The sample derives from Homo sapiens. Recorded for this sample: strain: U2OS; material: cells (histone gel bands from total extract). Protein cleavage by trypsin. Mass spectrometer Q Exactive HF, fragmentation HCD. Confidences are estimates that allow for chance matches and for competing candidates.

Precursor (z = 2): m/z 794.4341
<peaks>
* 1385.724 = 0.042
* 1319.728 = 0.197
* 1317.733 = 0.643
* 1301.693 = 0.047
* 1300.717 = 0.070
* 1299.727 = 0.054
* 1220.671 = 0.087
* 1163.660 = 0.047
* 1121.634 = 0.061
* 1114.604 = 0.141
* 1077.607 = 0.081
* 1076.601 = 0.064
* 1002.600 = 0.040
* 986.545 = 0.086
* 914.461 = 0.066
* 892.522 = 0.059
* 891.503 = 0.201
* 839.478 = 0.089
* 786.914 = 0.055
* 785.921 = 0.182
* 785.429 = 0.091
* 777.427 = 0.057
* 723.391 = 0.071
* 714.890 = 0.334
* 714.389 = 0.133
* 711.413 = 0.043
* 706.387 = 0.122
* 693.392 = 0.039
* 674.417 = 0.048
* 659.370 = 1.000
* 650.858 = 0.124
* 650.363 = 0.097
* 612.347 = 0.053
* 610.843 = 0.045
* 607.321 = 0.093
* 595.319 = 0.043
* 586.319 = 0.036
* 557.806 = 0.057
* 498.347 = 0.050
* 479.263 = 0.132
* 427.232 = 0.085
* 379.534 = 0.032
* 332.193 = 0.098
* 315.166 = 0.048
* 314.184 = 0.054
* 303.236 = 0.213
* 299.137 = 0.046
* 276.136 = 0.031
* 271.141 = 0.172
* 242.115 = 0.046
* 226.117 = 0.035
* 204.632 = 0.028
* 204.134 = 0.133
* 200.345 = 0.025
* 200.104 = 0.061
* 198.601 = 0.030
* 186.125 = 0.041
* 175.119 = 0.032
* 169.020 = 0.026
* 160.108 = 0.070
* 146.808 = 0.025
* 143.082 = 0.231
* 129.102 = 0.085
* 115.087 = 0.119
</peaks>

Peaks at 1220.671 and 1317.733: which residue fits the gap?
With a residue mass of 97.053, proline (P) matches the gap of 97.062.

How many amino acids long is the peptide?
16 residues in total.

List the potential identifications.
AAQPGSGKGKVQFQGK, probability 99%

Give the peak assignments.
y2 +GK	204.134
y3 +Q	332.193
y4 +F	479.263
y5 +Q	607.321
y6 +V	706.387
y8 +GK	891.503
y11 +SGK	1163.660
y12 +G	1220.671
y12++	610.843
y13 +P	1317.733
y13++	659.370
y14++ +Q	723.391
b2 +AA	143.082
b3 +Q	271.141
y1-H2O	129.102
y2-H2O	186.125
y3-H2O	314.184
y3-NH3	315.166
y13-H2O	1299.727
y13-NH3	1300.717
y13-H2O++	650.363
y13-NH3++	650.858
y14-H2O++	714.389
y14-NH3++	714.890
a2	115.087
precursor-H2O++	785.429
precursor-NH3++	785.921
int AQ	200.104
int PGS	242.115
int QF	276.136
int PGSG	299.137
int PGSGK	427.232

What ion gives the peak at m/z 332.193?
The peak at m/z 332.193 is y3: the last 3 residues (QGK), charge 1+.